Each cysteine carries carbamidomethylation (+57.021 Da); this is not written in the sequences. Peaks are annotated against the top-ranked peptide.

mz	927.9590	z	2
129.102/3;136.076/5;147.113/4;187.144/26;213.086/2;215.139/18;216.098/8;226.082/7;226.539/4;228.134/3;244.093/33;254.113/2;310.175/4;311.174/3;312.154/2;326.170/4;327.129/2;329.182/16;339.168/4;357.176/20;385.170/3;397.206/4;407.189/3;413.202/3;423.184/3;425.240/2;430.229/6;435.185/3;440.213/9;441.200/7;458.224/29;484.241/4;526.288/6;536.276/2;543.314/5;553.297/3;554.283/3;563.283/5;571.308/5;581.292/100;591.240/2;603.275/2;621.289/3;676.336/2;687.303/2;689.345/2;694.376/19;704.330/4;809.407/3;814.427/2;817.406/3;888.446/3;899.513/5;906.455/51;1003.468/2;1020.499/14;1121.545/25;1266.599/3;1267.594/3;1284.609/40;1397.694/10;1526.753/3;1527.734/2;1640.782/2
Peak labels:
147.113  y1 +K
310.175  y2 +Y
397.206  y3 +S
484.241  y4 +S
581.292  y5 +P
694.376  y6 +I
809.407  y7 +D
906.455  y8 +P
1020.499  y9 +N
1121.545  y10 +T
1284.609  y11 +Y
1397.694  y12 +I
1640.782  y14 +NE
215.139  b2 +TL
329.182  b3 +N
458.224  b4 +E
571.308  b5 +I
129.102  y1-H2O
563.283  y5-H2O
888.446  y8-H2O
1003.468  y9-NH3
1266.599  y11-H2O
1267.594  y11-NH3
311.174  b3-H2O
312.154  b3-NH3
440.213  b4-H2O
441.200  b4-NH3
553.297  b5-H2O
554.283  b5-NH3
817.406  b7-H2O
1527.734  b14-H2O
187.144  a2
430.229  a4
543.314  a5
213.086  internal PD
216.098  internal TN
226.082  internal NE-H2O
228.134  internal LN
244.093  internal NE
326.170  internal PDI
327.129  internal NPD
339.168  internal LNE-H2O
357.176  internal LNE
413.202  internal DIPS
435.185  internal PSSY
136.076  immonium Y
Hits:
* TLNEIYTNPDIPSSYK (confidence 99%)
Modified residues: none
Formula: C83H127N19O29
Calculated monoisotopic mass: 1853.9047 Da
Precursor error: -0.7 ppm
Explained intensity: 91%
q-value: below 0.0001
Organism: Fervidobacterium pennivorans
Precursor neutral mass: 1853.903 Da
Specificity: one end was not made by the enzyme

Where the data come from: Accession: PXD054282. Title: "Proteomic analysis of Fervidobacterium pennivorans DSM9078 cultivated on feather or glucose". This one is from Fervidobacterium pennivorans DSM 9078. Conditions of this sample: strain: DSM 9078; genome: CP003260. The proteins were cleaved with trypsin. Mass spectrometer used: Orbitrap Exploris 480.